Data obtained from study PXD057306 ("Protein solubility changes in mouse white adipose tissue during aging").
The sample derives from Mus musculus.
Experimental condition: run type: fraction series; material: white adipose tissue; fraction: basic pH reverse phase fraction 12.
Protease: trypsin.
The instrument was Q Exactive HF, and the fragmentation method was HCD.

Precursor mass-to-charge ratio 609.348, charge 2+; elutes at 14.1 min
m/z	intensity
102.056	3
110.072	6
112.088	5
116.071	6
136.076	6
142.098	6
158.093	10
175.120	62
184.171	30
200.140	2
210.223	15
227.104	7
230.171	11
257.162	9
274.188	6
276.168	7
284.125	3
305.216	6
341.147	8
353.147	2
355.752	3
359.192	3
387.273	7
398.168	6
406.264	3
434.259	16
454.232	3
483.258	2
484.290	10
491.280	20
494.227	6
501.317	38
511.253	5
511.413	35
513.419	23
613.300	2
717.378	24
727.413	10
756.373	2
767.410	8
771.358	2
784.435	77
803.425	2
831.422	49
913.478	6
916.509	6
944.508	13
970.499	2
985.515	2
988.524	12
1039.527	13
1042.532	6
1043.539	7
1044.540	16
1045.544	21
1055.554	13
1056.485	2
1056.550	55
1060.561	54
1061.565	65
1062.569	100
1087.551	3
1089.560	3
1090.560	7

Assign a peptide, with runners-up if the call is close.
[+304.2071]-EGPENIVR - confident

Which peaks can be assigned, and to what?
- 175.120: y1+
- 274.188: y2+
- 387.273: y3+
- 501.317: y4+
- 727.413: y6+
- 784.435: y7+
- 434.259: b1+
- 491.280: b2+
- 717.378: b4+
- 831.422: b5+
- 944.508: b6+
- 158.093: y1-NH3+
- 257.162: y2-NH3+
- 484.290: y4-NH3+
- 767.410: y7-NH3+
- 406.264: a1+
- 803.425: a5+
- 916.509: a6+
- 284.125: internal-GPE
- 341.147: internal-PEN
- 398.168: internal-GPEN
- 454.232: internal-PENI
- 102.056: E immonium
- 112.088: R-NH3 immonium
- 305.216: whole tag

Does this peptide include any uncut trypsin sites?
None present.

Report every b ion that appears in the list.
b1, b2, b4, b5 and b6.

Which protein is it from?
Tether containing UBX domain for GLUT4 (Aspscr1, Q8VBT9), residues 86 to 93.

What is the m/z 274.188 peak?
The signal at m/z 274.188 is annotated y2+: the last 2 residues (VR), charge 1+.